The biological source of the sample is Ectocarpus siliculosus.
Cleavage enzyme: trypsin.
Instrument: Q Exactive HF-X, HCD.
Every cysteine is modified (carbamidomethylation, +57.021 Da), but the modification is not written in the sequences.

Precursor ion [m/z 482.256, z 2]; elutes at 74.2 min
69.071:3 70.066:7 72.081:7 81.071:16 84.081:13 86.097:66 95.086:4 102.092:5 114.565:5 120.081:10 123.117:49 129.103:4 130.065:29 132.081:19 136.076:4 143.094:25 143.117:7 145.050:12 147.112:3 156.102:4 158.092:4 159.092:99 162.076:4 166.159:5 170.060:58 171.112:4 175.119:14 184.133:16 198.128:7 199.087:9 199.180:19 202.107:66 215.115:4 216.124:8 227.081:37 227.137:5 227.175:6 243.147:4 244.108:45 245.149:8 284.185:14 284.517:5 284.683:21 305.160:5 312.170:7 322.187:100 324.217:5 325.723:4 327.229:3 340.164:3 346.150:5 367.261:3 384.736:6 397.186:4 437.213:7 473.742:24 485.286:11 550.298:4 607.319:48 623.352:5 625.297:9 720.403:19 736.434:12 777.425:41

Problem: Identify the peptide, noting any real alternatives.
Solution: WGIGIDFR - 99%

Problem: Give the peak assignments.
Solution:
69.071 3 n/a
70.066 7 n/a
72.081 7 n/a
81.071 16 n/a
84.081 13 n/a
86.097 66 immonium L/I
95.086 4 n/a
102.092 5 n/a
114.565 5 n/a
120.081 10 immonium F
123.117 49 n/a
129.103 4 n/a
130.065 29 n/a
132.081 19 n/a
136.076 4 n/a
143.094 25 n/a
143.117 7 internal-GI-CO
145.050 12 n/a
147.112 3 n/a
156.102 4 n/a
158.092 4 y1-NH3
159.092 99 immonium W
162.076 4 n/a
166.159 5 n/a
170.060 58 n/a
171.112 4 internal-GI
175.119 14 y1
184.133 16 n/a
198.128 7 n/a
199.087 9 n/a
199.180 19 n/a
202.107 66 n/a
215.115 4 n/a
216.124 8 n/a
227.081 37 n/a
227.137 5 n/a
227.175 6 n/a
243.147 4 n/a
244.108 45 b2
245.149 8 n/a
284.185 14 n/a
284.517 5 n/a
284.683 21 n/a
305.160 5 y2-NH3
312.170 7 n/a
322.187 100 y2
324.217 5 n/a
325.723 4 n/a
327.229 3 n/a
340.164 3 n/a
346.150 5 n/a
367.261 3 n/a
384.736 6 n/a
397.186 4 n/a
437.213 7 y3
473.742 24 parent-NH3²⁺
485.286 11 n/a
550.298 4 y4
607.319 48 y5
623.352 5 n/a
625.297 9 n/a
720.403 19 y6
736.434 12 n/a
777.425 41 y7

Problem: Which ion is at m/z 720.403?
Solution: m/z 720.403: y6, the last 6 residues (IGIDFR), charge 1+.

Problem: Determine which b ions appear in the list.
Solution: b2.